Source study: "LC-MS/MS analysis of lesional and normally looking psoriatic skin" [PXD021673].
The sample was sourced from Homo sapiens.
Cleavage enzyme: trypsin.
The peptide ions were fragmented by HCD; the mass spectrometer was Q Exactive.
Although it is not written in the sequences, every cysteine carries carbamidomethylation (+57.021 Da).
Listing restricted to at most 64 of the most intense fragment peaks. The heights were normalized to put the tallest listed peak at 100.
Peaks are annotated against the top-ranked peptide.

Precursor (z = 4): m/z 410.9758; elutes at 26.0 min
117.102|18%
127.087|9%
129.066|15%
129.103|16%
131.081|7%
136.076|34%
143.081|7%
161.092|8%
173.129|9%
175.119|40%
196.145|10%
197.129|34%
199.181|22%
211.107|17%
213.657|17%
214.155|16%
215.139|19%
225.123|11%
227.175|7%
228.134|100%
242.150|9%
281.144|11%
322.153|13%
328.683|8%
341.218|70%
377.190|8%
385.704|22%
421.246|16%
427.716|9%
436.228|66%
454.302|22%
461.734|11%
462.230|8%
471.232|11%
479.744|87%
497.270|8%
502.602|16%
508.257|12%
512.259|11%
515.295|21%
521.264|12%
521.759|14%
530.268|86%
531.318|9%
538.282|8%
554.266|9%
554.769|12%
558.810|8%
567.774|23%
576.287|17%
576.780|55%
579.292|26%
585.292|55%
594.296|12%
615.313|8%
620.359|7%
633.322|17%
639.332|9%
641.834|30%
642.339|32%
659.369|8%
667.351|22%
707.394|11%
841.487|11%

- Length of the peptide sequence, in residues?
  Number of residues: 14.

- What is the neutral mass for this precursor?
  1639.874 Da, the result of (m/z minus 1.00728) times 4.

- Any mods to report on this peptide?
  No reportable modification.

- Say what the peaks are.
  228.134: b2+ | 479.744: y8++ | 530.268: y9++ | 341.218: b3+ | 436.228: y7++ | 585.292: y10-H2O++ | 175.119: y1+ | 642.339: y11-H2O++ isotope | 641.834: y11-H2O++ | 199.181: int(II-CO) | 385.704: y6++ | 454.302: b4+ | 211.107: b2-NH3+ | 214.155: int(QI-CO) | 521.759: y9-NH3++ | 594.296: y10++ | 521.264: y9-H2O++ | 471.232: y8-NH3++ | 242.150: int(QI) | 427.716: y7-NH3++ | 639.332: y5-NH3+ | 377.190: y6-NH3++ | 328.683: y5++ | 538.282: y4-NH3+ | 227.175: int(II)

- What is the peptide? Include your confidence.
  {"VQIIQTSTNTSHRR": 0.99}

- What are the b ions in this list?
  b2, b3 and b4.

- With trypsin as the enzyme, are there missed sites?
  1 in total, after R13.

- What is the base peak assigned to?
  The peak at m/z 228.134 comes from b2+, that is, the first 2 residues (VQ), charge 1+.